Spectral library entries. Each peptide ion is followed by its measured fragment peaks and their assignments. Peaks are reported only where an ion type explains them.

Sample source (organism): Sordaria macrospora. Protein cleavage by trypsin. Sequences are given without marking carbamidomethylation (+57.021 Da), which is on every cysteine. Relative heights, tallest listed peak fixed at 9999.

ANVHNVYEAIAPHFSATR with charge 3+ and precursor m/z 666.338
175.12:478 [y1];
186.09:1183 [b2];
207.12:266 [PH-CO internal];
209.14:100 [VH-CO internal];
214.12:327 [NV internal];
235.12:1131 [PH internal];
237.13:142 [VH internal];
252.11:440 [HN internal];
293.11:240 [YE internal];
351.18:342 [y6-NH3++];
364.15:313 [YEA internal];
394.22:386 [a4];
422.21:621 [b4];
434.24:1084 [y4];
477.23:113 [YEAI internal];
508.26:128 [a5];
519.24:107 [b5-NH3];
536.25:771 [b5];
564.28:145 [y5-NH3];
581.30:2917 [y5];
607.33:130 [a6];
635.33:1495 [b6];
718.36:3667 [y6];
770.39:132 [a7];
797.40:114 [y7-H2O];
798.39:862 [b7];
815.42:9999 [y7];
886.45:3474 [y8];
927.42:1311 [b8];
981.44:172 [b9-NH3];
998.47:3249 [b9];
1070.55:471 [y10];
1111.54:390 [b10];
1182.57:536 [b11];
1199.60:277 [y11];
1362.67:491 [y12]
P(correct): 99%

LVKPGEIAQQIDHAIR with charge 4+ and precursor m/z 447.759
155.08:1371 [PG internal];
175.12:2400 [y1];
185.16:4600 [a2];
200.10:1892 [AQ internal];
213.16:1247 [b2];
226.16:399 [KP internal];
228.17:917 [VK internal];
248.65:1466 [y4++];
284.12:5123 [PGE internal];
288.20:1102 [y2];
328.16:981 [AQQ internal];
359.24:2846 [y3];
397.21:2310 [PGEI internal];
412.22:3004 [KPGE internal];
417.73:1166 [y7-H2O++];
418.23:2142 [y7-NH3++];
468.24:831 [PGEIA internal];
481.76:2210 [y8-H2O++];
482.25:4510 [y8-NH3++];
496.30:9999 [y4];
525.96:843 [y14+++];
526.29:2903 [y9++];
582.83:434 [y10++];
606.36:299 [b6-H2O];
611.32:8294 [y5];
624.37:4843 [b6];
638.35:296 [b12-NH3++];
675.86:1029 [y12++];
715.38:560 [b13++];
715.87:1035 [y13-NH3++];
737.45:816 [b7];
835.44:1152 [y7-NH3];
852.46:8933 [y7];
963.50:667 [y8-NH3];
980.52:2881 [y8];
1034.54:439 [y9-NH3];
1051.56:3804 [y9];
1164.64:644 [y10]
P(correct): 99%

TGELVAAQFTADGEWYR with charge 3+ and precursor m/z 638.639
136.07:765 [immonium Y];
141.07:248 [b2-H2O];
143.08:377 [AA internal];
145.10:884 [TA-CO internal];
159.08:2416 [b2];
159.09:848 [immonium W];
171.11:450 [VA internal];
173.09:293 [TA internal];
175.12:1350 [y1];
185.16:360 [LV-CO internal];
187.07:783 [GE internal];
200.10:1026 [AQ internal];
213.16:773 [LV internal];
215.14:565 [EL-CO internal];
221.13:518 [FT-CO internal];
231.11:1063 [FT-H2O internal];
243.13:831 [EL internal];
249.12:375 [FT internal];
270.11:322 [b3-H2O];
271.14:1023 [AAQ internal];
284.20:269 [LVA internal];
288.12:4318 [b3];
300.16:904 [GEL internal];
321.16:267 [y2-NH3];
338.18:1249 [y2];
373.21:378 [a4];
383.19:316 [b4-H2O];
401.20:2311 [b4];
413.18:370 [y6++];
482.26:418 [b5-H2O];
500.27:1443 [b5];
524.26:3379 [y3];
553.29:1128 [b6-H2O];
571.31:1576 [b6];
624.33:742 [b7-H2O];
642.34:1130 [b7];
653.31:1100 [y4];
710.33:9677 [y5];
752.39:742 [b8-H2O];
770.40:1351 [b8];
807.34:385 [y6-H2O];
808.33:330 [y6-NH3];
825.35:9999 [y6];
896.39:9696 [y7];
917.47:556 [b9];
979.42:364 [y8-H2O];
997.43:7319 [y8];
1126.49:1505 [y9-H2O];
1144.51:4936 [y9];
1255.53:444 [y10-NH3]
P(correct): 99%

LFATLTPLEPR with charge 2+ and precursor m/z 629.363
120.08:4592 [immonium F];
175.12:558 [y1];
187.14:554 [TL-CO internal];
197.13:462 [TL-H2O internal];
211.14:196 [PL internal];
215.14:884 [TL internal];
219.11:436 [FA internal];
233.16:8036 [a2];
255.14:802 [y2-NH3];
261.16:5292 [b2];
272.17:5439 [y2];
302.15:1094 [FAT-H2O internal];
306.18:395 [y5++];
316.19:219 [TLT internal];
320.16:702 [FAT internal];
332.20:1402 [b3];
340.19:199 [PLE internal];
383.20:180 [y3-H2O];
401.22:261 [y3];
404.24:171 [y7-H2O++];
405.25:331 [a4];
415.23:1385 [b4-H2O];
433.24:929 [b4];
454.76:449 [y8-H2O++];
490.28:357 [y9-H2O++];
514.29:177 [y4];
528.32:231 [b5-H2O];
563.81:162 [y10-H2O++];
594.32:326 [y5-NH3];
611.35:9999 [y5];
712.40:7997 [y6];
807.48:187 [y7-H2O];
825.48:4675 [y7];
908.51:338 [y8-H2O];
926.53:4831 [y8];
979.55:1036 [y9-H2O];
997.56:9560 [y9]
P(correct): 99%

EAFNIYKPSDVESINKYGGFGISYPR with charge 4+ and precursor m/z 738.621
228.14:462 [NI internal];
243.14:712 [NK internal];
255.15:573 [y2-NH3];
262.12:2095 [FN internal];
272.17:1022 [y2];
292.16:1116 [YK internal];
300.12:715 [PSD internal];
330.14:359 [b3-H2O];
348.15:229 [b3];
375.20:513 [FNI internal];
428.21:371 [KPSD internal];
435.23:854 [y3];
444.19:644 [b4-H2O];
462.20:473 [b4];
522.27:5043 [y4];
528.23:456 [PSDVE internal];
557.27:1821 [b5-H2O];
575.28:234 [b5];
635.35:473 [y5];
692.37:2450 [y6];
839.44:439 [y7];
896.46:1446 [y8];
953.48:5712 [y9];
1019.50:246 [b18-H2O++];
1034.51:301 [y19-H2O++];
1034.99:462 [y19-NH3++];
1116.55:3796 [y10];
1147.55:763 [b10-H2O];
1148.53:1041 [b10-NH3];
1247.59:229 [b11-NH3];
1358.67:1852 [y12];
1558.80:2519 [y14];
1669.82:842 [y15-H2O];
1687.85:1760 [y15];
2086.02:9999 [y19]
P(correct): 99%

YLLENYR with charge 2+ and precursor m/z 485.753
86.10:3220 [immonium L/I];
136.08:9999 [immonium Y];
175.12:732 [y1];
199.18:336 [LL-CO internal];
215.14:254 [LE-CO internal];
227.17:110 [LL internal];
243.13:347 [LE internal];
249.16:8490 [a2];
277.15:2214 [b2];
321.16:271 [y2-NH3];
338.18:306 [y2];
435.20:166 [y3-NH3];
452.22:1774 [y3];
563.25:144 [y4-H2O];
581.27:2927 [y4];
694.35:9755 [y5];
807.44:1669 [y6]
P(correct): 99%